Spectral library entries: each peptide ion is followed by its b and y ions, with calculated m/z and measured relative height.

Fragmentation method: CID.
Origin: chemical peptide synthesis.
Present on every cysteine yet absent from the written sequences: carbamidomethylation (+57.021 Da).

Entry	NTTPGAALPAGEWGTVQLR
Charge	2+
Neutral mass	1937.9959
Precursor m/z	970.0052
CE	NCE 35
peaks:
288.203	1 y2
317.146	1 b3
416.262	4 y3
471.220	1 b5
515.330	2 y4
542.257	2 b6
607.320	1 y11²⁺
613.294	4 b7
616.378	1 y5
673.399	6 y6
699.380	1 y13²⁺
726.378	16 b8
734.899	12 y14²⁺
763.410	4 y15²⁺
811.936	99 y16²⁺
823.431	2 b9
859.478	6 y7
862.460	19 y17²⁺
894.468	2 b10
912.984	3 y18²⁺
951.489	8 b11
988.521	1 y8
1045.542	5 y9
1080.532	3 b12
1116.580	3 y10
1213.632	100 y11
1266.611	3 b13
1323.633	1 b14
1326.716	19 y12
1397.754	9 y13
1424.680	1 b15
1468.791	4 y14
1523.749	2 b16
1525.812	2 y15
1622.865	11 y16
1651.807	1 b17
//

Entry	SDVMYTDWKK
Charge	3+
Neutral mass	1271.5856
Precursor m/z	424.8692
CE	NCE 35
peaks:
138.108	1 y2²⁺
147.113	1 y1
203.066	18 b2
231.147	3 y3²⁺
275.208	1 y2
288.661	1 y4²⁺
302.135	5 b3
339.184	6 y5²⁺
420.716	1 y6²⁺
433.175	1 b4
461.287	2 y3
486.236	32 y7²⁺
535.771	100 y8²⁺
563.747	1 b9²⁺
576.314	3 y4
677.362	3 y5
697.286	1 b6
812.313	1 b7
840.425	4 y6
971.466	1 y7
998.392	1 b8
//

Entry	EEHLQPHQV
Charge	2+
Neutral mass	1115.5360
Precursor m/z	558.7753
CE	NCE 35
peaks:
246.145	11 y2
255.121	1 b4²⁺
259.092	1 b2
361.203	1 y6²⁺
383.204	12 y3
396.151	17 b3
429.733	73 y7²⁺
436.206	11 b7²⁺
480.257	100 y4
494.254	15 y8²⁺
500.236	72 b8²⁺
509.235	41 b4
608.315	29 y5
637.294	60 b5
721.399	19 y6
734.347	1 b6
858.458	5 y7
871.406	18 b7
987.501	1 y8
999.464	1 b8
//

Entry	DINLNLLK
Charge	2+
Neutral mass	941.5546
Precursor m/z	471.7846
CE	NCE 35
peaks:
147.113	4 y1
229.118	26 b2
244.166	1 y4²⁺
260.197	5 y2
343.161	8 b3
357.729	3 y6²⁺
373.281	3 y3
414.271	3 y7²⁺
456.245	6 b4
487.324	13 y4
570.288	1 b5
600.408	15 y5
683.372	5 b6
714.451	100 y6
796.456	8 b7
827.535	1 y7
//

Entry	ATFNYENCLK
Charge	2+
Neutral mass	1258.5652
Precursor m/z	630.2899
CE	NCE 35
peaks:
260.197	3 y2
320.160	1 b3
332.160	1 y5²⁺
413.692	1 y6²⁺
420.228	9 y3
434.203	10 b4
470.713	2 y7²⁺
534.270	32 y4
544.247	100 y8²⁺
594.771	11 y9²⁺
597.267	15 b5
663.313	61 y5
726.309	5 b6
826.376	46 y6
840.352	3 b7
940.419	41 y7
1000.383	2 b8
1087.488	22 y8
1113.467	7 b9
1188.535	1 y9
//

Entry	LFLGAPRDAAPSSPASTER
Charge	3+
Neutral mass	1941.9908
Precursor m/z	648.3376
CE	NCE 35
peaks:
203.108	1 y3²⁺
261.160	9 b2
282.143	1 y5²⁺
304.162	1 y2
330.669	6 y6²⁺
374.185	6 y7²⁺
374.244	6 b3
378.232	1 b7²⁺
405.209	2 y3
417.701	2 y8²⁺
431.265	2 b4
466.228	48 y9²⁺
471.264	4 b9²⁺
492.241	7 y4
501.746	6 y10²⁺
502.302	12 b5
506.782	11 b10²⁺
537.265	2 y11²⁺
555.309	7 b11²⁺
563.278	7 y5
594.778	10 y12²⁺
598.825	14 b12²⁺
599.355	14 b6
642.341	6 b13²⁺
660.331	21 y6
672.829	3 y13²⁺
690.867	4 b14²⁺
721.355	40 y14²⁺
726.386	10 b15²⁺
747.363	7 y7
755.456	7 b7
769.902	6 b16²⁺
785.384	37 y16²⁺
820.426	10 b17²⁺
834.395	10 y8
841.926	100 y17²⁺
870.483	6 b8
915.461	6 y18²⁺
931.448	15 y9
941.520	4 b9
1002.485	1 y10
1012.557	26 b10
1073.522	1 y11
1109.610	1 b11
1188.549	1 y12
1196.642	1 b12
1283.674	2 b13
1441.703	1 y14
//

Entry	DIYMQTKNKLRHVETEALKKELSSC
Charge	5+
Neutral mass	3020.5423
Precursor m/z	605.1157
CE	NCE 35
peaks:
179.048	16 y1
229.118	45 b2
266.081	18 y2
284.481	2 y7³⁺
322.176	1 y8³⁺
353.113	7 y3
362.171	2 y6²⁺
388.869	2 y10³⁺
392.182	13 b3
412.553	3 b10³⁺
422.552	4 y11³⁺
426.218	6 y7²⁺
440.715	5 b7²⁺
464.587	4 b11³⁺
465.566	4 y12³⁺
466.197	5 y4
482.760	7 y8²⁺
497.737	5 b8²⁺
498.589	6 y13³⁺
510.273	5 b12³⁺
518.279	54 y9²⁺
523.222	10 b4
543.296	21 b13³⁺
544.275	22 y14³⁺
582.800	100 y10²⁺
586.310	22 b14³⁺
595.239	6 y5
596.309	8 y15³⁺
618.326	9 b10²⁺
619.993	13 b15³⁺
633.324	21 y11²⁺
651.281	15 b5
663.007	49 b16³⁺
686.686	42 b17³⁺
697.845	20 y12²⁺
714.716	64 y18³⁺
723.334	25 y6
724.381	29 b18³⁺
747.379	24 y13²⁺
752.328	12 b6
757.414	13 y19³⁺
764.906	33 b12²⁺
767.079	8 b19³⁺
791.097	35 y20³⁺
809.777	13 b20³⁺
815.909	17 y14²⁺
833.783	40 y21³⁺
851.429	13 y7
877.463	9 y22³⁺
878.962	17 b14²⁺
880.423	32 b7
890.486	5 b22³⁺
919.497	4 b23³⁺
929.486	6 b15²⁺
931.818	2 y23³⁺
948.508	2 b24³⁺
950.501	3 y16²⁺
964.513	4 y8
969.512	1 y24³⁺
994.007	3 b16²⁺
994.466	9 b8
1014.549	2 y17²⁺
1029.526	14 b17²⁺
1035.550	3 y9
1071.570	1 y18²⁺
1086.068	6 b18²⁺
1122.561	1 b9
1135.618	1 y19²⁺
1164.593	1 y10
1235.645	1 b10
1265.641	1 y11
1315.691	1 y22²⁺
1378.742	1 b23²⁺
1391.746	1 b11
1394.683	1 y12
1528.805	1 b12
//